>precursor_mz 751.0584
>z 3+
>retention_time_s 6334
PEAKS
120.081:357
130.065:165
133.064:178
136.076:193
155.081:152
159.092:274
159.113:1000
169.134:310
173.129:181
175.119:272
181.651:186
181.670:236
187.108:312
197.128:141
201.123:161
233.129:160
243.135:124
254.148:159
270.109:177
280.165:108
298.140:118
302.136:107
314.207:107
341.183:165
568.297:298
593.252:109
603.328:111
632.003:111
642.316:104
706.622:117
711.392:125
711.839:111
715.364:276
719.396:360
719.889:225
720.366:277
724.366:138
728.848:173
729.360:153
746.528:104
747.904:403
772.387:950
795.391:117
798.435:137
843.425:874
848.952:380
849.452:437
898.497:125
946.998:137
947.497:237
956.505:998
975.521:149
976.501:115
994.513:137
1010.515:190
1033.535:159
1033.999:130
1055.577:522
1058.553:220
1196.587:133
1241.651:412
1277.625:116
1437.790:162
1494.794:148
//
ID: SVDGPVTTGPVWVLAGFGAQHR
Certainty: secure, 99%
Mods: none
Bond coverage: 16 of 21
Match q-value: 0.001
Organism: Mycobacterium tuberculosis
Neutral mass: 2250.153 Da
Residues whose order the peaks leave open: S1-V2, P10-V11, G18-H21
Matched peaks: 120.081 [imm(F)], 155.081 [internal GP], 159.092 [imm(W)], 159.113 [a2], 169.134 [internal PV-CO], 173.129 [internal VT-CO], 175.119 [y1], 187.108 [b2], 197.128 [internal PV], 201.123 [internal VT], 254.148 [internal GPV], 270.109 [internal DGP], 302.136 [b3], 568.297 [y5], 715.364 [y6], 719.396 [y13^2+], 747.904 [y14^2+], 772.387 [y7], 798.435 [y15^2+], 843.425 [y8], 848.952 [y16^2+], 849.452 [y16^2+ isotope], 898.497 [y17^2+], 946.998 [y18^2+], 947.497 [y18^2+ isotope], 956.505 [y9], 975.521 [y19^2+], 1010.515 [b11], 1055.577 [y10], 1196.587 [b12], 1241.651 [y11], 1437.790 [y13], 1494.794 [y14]

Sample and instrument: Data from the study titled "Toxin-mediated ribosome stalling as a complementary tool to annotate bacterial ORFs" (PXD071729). Sample source (organism): Mycobacterium tuberculosis H37Rv. The digestion used trypsin. Instrument of acquisition: Orbitrap Eclipse.